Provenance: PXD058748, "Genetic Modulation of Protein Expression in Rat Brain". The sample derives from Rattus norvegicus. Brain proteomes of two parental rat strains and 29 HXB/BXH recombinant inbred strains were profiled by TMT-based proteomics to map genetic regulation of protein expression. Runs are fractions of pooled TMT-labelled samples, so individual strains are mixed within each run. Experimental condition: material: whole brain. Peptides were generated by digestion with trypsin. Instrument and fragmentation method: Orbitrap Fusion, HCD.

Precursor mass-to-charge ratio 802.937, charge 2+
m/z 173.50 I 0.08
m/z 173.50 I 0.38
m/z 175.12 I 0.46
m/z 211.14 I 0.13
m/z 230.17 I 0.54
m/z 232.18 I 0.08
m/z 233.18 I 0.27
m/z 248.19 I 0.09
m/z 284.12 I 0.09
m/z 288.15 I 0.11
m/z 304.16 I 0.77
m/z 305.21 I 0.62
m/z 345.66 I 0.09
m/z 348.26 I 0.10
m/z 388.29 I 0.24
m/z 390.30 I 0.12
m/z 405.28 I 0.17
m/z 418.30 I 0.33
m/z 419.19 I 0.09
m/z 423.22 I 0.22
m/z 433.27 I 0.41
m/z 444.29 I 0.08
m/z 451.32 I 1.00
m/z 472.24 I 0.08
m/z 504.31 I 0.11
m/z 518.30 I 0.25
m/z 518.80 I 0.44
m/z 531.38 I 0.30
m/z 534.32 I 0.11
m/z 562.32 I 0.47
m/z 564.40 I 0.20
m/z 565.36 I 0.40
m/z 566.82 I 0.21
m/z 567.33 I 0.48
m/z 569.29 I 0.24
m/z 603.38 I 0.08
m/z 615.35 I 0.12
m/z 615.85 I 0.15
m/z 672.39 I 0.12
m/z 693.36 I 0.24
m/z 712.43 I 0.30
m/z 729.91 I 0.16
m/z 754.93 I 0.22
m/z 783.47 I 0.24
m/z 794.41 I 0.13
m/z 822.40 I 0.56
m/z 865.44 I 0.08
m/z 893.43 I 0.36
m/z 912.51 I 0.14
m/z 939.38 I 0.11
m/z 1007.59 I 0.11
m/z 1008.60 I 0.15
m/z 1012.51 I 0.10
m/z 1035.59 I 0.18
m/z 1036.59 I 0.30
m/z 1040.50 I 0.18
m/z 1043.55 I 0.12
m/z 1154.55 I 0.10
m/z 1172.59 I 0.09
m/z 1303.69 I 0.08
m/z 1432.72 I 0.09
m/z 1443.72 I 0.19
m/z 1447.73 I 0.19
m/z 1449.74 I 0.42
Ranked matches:
1) (+304.21)-QEMEAFNK(+304.21) (good)
Mods: a TMTpro tag on the N-terminus and a TMTpro tag on K8
Formula: C58[13C]14H115N13[15N]4O21S
Monoisotopic mass: 1603.8525 Da
Bond coverage: 7 of 7
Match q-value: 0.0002
Source protein: Spectrin beta chain, non-erythrocytic 2 (Sptbn2, Q9QWN8)
Taxon: Rattus norvegicus
Precursor neutral mass: 1603.859 Da
Residues the ladder does not order: none
Fragment assignments:
m/z 305.21: tag ion
m/z 405.28: a1
m/z 433.27: b1
m/z 451.32: y1
m/z 534.32: a2
m/z 562.32: b2
m/z 565.36: y2
m/z 693.36: b3
m/z 712.43: y3
m/z 783.47: y4
m/z 794.41: a4
m/z 822.40: b4
m/z 865.44: a5
m/z 893.43: b5
m/z 912.51: y5
m/z 1012.51: a6
m/z 1040.50: b6
m/z 1043.55: y6
m/z 1154.55: b7
m/z 1172.59: y7